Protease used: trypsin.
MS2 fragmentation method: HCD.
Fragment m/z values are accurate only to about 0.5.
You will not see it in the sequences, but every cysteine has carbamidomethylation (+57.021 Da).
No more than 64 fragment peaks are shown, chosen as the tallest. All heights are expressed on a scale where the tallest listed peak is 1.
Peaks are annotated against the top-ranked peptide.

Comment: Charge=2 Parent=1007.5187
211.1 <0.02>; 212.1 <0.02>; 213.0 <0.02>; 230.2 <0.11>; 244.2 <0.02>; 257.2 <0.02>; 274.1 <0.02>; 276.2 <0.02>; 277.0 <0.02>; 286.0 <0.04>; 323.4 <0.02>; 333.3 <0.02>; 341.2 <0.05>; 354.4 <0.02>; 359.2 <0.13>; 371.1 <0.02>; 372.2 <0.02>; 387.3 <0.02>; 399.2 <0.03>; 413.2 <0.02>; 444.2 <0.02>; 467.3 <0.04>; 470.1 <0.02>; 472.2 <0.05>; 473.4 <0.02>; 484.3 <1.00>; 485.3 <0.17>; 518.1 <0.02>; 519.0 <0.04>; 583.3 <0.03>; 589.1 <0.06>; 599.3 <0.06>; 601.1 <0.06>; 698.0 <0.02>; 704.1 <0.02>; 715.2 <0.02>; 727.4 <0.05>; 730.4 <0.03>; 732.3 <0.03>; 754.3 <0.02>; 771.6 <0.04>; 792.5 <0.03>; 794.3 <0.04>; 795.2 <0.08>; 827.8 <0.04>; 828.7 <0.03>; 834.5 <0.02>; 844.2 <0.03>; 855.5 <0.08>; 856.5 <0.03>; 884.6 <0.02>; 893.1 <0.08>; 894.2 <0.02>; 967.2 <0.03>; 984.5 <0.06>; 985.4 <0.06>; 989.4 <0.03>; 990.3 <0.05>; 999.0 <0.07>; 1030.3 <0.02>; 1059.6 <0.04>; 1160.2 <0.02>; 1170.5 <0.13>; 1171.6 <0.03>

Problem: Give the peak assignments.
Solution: y2 = 274.1, y3 = 387.3, y4 = 484.3, y5 = 599.3, y6 = 727.4, y7 = 855.5, y8 = 984.5, y9 = 1170.5, b2 = 230.2, b3 = 359.2, b4 = 472.2, b6 = 715.2, b7 = 844.2, y4-NH3 = 467.3, b2-H2O = 212.1, b2-NH3 = 213.0, b3-H2O = 341.2, b5-H2O = 583.3, a4 = 444.2, y4 13C = 485.3, y7 13C = 856.5, y9 13C = 1171.6

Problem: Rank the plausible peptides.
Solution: TKEIENEWEQKDPLVR
Probability: 99%

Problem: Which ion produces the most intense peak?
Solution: At m/z 484.3: y4, corresponding to the last 4 residues (PLVR), charge 1+.

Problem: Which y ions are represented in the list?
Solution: y2, y3, y4, y5, y6, y7, y8 and y9.

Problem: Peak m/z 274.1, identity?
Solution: The peak at m/z 274.1 is assigned to y2, which represents the last 2 residues (VR), charge 1+.

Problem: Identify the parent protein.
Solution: Pyruvate dehydrogenase E1 component subunit alpha (pdhA, P21881), residues 286 to 301.